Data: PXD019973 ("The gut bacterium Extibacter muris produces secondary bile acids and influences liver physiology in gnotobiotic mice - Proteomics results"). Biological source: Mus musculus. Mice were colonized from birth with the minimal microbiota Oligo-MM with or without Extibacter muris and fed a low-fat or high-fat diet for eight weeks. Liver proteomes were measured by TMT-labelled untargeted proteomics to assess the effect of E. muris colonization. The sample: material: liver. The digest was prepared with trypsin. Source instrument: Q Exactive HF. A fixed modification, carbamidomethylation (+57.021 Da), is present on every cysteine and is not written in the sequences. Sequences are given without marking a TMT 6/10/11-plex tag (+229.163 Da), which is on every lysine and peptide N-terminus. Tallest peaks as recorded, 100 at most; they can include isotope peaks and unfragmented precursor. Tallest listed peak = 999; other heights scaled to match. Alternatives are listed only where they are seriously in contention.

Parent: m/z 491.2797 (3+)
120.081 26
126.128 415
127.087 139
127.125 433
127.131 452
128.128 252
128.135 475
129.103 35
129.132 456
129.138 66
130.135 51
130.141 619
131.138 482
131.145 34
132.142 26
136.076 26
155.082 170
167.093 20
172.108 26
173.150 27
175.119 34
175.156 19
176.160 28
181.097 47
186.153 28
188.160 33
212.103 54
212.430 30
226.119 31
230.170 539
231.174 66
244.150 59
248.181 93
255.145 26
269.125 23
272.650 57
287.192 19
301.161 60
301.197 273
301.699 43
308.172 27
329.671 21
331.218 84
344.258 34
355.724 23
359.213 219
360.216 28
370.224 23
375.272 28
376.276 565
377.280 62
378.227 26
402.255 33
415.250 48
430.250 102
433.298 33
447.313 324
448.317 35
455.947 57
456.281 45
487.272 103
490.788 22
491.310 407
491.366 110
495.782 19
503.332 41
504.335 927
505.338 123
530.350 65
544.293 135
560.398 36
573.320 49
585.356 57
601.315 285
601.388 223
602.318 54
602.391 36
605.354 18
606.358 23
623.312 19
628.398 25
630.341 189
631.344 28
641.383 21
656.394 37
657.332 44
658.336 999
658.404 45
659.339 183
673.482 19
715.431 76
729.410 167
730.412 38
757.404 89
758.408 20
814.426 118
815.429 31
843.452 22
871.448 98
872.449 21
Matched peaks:
126.128	reporter ion
127.087	GP-CO internal
127.125	reporter ion
127.131	reporter ion
128.128	reporter ion
128.135	reporter ion
129.132	reporter ion
129.138	reporter ion
130.135	reporter ion
130.141	reporter ion
131.138	reporter ion
131.145	reporter ion
132.142	reporter ion 13C
155.082	GP internal
212.103	GGP internal
226.119	PGA internal
230.170	whole tag
231.174	whole tag 13C
269.125	GGPG internal
301.197	y4²⁺
301.699	y4²⁺ 13C
331.218	a1
359.213	b1
360.216	b1 13C
376.276	y1
377.280	y1 13C
402.255	a2
430.250	b2
447.313	y2
448.317	y2 13C
487.272	b3
504.335	y3
505.338	y3 13C
544.293	b4
573.320	a5
601.315	b5
601.388	y4
602.318	b5 13C
602.391	y4 13C
630.341	a6
631.344	a6 13C
641.383	y5-NH3
658.336	b6
658.404	y5
659.339	b6 13C
715.431	y6
729.410	a7
730.412	a7 13C
757.404	b7
758.408	b7 13C
814.426	b8
815.429	b8 13C
843.452	a9
871.448	b9
872.449	b9 13C
Matches:
1. EAGGGGVGGPGAK: high
Mods: only the fixed ones
Error: -1.6 ppm
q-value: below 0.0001
Protein: SERPINE1 mRNA-binding protein 1 (Serbp1, Q9CY58)
Protein positions: 40-52
Protein's organism: Mus musculus
Residues whose order the peaks leave open: none